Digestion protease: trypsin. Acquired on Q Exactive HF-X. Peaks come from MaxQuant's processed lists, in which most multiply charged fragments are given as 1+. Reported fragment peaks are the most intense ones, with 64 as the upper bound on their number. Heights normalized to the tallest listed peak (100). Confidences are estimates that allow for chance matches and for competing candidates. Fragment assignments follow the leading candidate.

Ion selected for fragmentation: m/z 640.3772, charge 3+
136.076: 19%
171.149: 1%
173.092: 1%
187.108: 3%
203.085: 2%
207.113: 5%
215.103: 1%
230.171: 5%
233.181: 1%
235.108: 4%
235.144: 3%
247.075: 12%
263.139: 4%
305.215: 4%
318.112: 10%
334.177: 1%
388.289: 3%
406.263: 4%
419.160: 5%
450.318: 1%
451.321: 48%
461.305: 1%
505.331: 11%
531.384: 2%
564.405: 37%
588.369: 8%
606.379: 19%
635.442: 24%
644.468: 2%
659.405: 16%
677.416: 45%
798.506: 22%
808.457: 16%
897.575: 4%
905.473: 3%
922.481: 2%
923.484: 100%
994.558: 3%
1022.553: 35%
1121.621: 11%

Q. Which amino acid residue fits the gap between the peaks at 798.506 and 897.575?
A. The gap is 99.069, which matches valine (V), residue mass 99.068.

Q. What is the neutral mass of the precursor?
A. 1918.110 Da = 3 × (m/z − 1.00728).

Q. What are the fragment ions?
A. 136.076 imm. Y, 173.092 internal TA, 187.108 internal DV-CO, 203.085 internal AM, 207.113 internal YA-CO, 215.103 internal DV, 235.108 internal YA, 235.144 internal VY-CO, 247.075 internal MD, 263.139 internal VY, 305.215 whole tag, 318.112 internal AMD, 334.177 internal VYA, 406.263 b1, 419.160 internal TAMD, 451.321 y1, 505.331 b2, 564.405 y2, 588.369 b3-H2O, 606.379 b3, 635.442 y3, 659.405 b4-H2O, 677.416 b4, 798.506 y4, 808.457 b5, 897.575 y5, 905.473 b6-H2O, 923.484 b6, 994.558 a7, 1022.553 b7, 1121.621 b8

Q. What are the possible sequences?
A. [TMTpro]-TVTAMDVVYALK[TMTpro]
Confidence in the match: 0.99

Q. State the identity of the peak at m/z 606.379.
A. m/z 606.379: b3, the first 3 residues (TVT), charge 1+.

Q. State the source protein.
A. Histone H4 (LOC103063149, A0A9F2RBW8), residues 81 to 92 (other genes whose proteins hold it: 2).

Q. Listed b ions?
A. b1, b2, b3, b4, b5, b6, b7 and b8.